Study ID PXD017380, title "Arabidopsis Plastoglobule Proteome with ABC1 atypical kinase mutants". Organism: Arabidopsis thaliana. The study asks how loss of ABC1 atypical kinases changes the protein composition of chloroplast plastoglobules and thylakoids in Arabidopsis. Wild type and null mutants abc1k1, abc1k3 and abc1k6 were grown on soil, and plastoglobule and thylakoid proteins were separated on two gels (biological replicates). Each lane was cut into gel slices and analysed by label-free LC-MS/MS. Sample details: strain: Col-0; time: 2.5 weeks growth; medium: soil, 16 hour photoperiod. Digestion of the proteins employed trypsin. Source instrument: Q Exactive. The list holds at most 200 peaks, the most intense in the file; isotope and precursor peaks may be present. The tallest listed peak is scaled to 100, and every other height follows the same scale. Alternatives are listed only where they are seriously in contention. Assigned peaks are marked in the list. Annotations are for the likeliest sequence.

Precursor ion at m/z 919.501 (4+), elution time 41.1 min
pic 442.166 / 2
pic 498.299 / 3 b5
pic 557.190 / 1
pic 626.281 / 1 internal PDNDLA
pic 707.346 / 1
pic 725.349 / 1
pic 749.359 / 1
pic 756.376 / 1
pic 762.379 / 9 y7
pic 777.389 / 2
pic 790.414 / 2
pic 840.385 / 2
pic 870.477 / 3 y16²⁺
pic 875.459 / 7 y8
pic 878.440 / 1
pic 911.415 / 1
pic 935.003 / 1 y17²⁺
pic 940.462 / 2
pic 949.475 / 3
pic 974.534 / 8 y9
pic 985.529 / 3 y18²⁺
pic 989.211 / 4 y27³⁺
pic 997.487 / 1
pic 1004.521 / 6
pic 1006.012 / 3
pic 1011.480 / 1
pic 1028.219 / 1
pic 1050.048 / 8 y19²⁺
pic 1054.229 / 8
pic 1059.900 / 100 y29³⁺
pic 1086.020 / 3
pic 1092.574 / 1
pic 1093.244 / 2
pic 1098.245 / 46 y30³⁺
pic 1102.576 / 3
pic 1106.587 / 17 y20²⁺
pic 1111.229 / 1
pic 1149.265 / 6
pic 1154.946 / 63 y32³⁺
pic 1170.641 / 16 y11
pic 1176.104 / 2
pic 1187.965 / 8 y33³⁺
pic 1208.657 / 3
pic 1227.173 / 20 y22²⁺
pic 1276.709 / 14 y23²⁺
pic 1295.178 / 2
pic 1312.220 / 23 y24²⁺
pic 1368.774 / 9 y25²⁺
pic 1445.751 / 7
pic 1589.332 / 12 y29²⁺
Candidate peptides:
* IVGLDPDNDLAVLKIETEGRELNPVVLGTSNDLR: 99%
Theoretical neutral mass: 3673.9527 Da
Share of listed intensity explained: 84%
Backbone bonds with an ion: 18 of 33
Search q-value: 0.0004
Precursor neutral mass: 3673.975 Da